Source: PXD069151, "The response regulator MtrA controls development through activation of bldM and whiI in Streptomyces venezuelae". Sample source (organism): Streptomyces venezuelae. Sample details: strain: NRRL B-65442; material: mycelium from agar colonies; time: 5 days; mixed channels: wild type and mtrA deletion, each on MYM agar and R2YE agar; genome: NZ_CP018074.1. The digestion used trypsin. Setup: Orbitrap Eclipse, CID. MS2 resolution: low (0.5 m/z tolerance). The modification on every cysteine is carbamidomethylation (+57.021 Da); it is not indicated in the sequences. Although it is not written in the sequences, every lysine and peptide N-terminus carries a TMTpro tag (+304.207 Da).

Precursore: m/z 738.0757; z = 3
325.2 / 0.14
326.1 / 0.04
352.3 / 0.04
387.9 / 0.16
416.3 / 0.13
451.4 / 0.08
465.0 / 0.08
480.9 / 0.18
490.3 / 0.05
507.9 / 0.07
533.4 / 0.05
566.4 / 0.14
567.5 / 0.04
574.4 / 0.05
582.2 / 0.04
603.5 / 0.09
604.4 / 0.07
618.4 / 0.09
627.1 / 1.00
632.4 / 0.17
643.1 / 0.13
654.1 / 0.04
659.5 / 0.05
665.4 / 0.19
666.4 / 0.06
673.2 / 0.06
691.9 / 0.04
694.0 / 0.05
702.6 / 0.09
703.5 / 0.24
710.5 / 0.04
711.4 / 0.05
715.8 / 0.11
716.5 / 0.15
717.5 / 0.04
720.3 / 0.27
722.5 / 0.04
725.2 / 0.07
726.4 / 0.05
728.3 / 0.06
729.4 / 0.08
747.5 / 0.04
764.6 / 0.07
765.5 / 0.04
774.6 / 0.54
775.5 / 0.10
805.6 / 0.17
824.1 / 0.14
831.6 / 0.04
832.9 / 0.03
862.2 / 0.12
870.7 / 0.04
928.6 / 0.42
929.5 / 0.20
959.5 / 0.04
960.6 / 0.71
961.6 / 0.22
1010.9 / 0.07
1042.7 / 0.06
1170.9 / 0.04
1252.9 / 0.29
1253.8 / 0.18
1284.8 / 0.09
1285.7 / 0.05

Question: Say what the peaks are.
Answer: {"387.9": "b5++", "416.3": "y7++ or b6++", "465.0": "y8++", "480.9": "b7++", "490.3": "y4", "533.4": "b2", "603.5": "y5", "627.1": "y11++", "632.4": "b3", "643.1": "b10++", "702.6": "y6", "703.5": "b4", "720.3": "y13++", "774.6": "b5", "775.5": "b5 isotope", "805.6": "b13++", "862.2": "b14++", "928.6": "y8", "929.5": "y8 isotope", "960.6": "b7", "961.6": "b7 isotope", "1042.7": "y9", "1170.9": "b9", "1252.9": "y11", "1253.8": "y11 isotope", "1284.8": "b10", "1285.7": "b10 isotope"}

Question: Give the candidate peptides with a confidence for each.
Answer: EVVAAGEPLNPEVIESVR
Conf.: 99%
Other candidates: nothing close

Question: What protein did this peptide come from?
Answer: AMP-dependent synthetase (DEJ46_08150, A0A5P2AQE1), residues 318 to 335.

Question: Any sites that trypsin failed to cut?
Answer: No site was missed.

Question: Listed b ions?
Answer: b2, b3, b4, b5, b7, b9, b10, b13 and b14.